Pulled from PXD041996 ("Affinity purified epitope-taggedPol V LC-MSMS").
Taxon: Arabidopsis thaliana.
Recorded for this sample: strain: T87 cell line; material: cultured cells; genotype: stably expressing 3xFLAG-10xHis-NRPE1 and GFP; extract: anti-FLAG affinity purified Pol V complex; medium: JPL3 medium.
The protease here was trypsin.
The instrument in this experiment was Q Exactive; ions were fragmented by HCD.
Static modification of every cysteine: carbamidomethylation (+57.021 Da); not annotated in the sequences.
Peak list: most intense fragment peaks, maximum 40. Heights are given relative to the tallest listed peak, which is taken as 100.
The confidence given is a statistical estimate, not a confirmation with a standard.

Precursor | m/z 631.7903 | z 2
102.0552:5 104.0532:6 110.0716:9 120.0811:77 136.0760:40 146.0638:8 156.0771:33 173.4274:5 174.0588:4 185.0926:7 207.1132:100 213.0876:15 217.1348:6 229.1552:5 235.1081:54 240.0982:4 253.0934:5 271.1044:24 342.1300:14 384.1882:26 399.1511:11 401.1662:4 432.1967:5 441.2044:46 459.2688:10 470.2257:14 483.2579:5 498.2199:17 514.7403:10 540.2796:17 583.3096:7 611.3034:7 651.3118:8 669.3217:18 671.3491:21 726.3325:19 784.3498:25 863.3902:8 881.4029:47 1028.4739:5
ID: AYFPDEGVLDH
Probability correct: 0.99
Elemental formula: C58H79N13O19
Monoisotopic mass: 1261.5615 Da
Mass error: +3.6 ppm
Bond coverage: 9 of 10
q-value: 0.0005
Measured neutral mass: 1261.566 Da
Identified fragments:
102.0552: imm E
110.0716: imm H
120.0811: imm F
136.0760: imm Y
156.0771: y1
185.0926: internal-PD-CO
207.1132: a2
213.0876: internal-PD
235.1081: b2
253.0934: y2-H2O
271.1044: y2
342.1300: internal-PDE
384.1882: y3
399.1511: internal-PDEG
401.1662: internal-DEGV
432.1967: y8-H2O++
441.2044: y8++
483.2579: y4
498.2199: internal-PDEGV
514.7403: y9++
540.2796: y5
611.3034: internal-PDEGVL
651.3118: y6-H2O
669.3217: y6
784.3498: y7
863.3902: y8-H2O
881.4029: y8
1028.4739: y9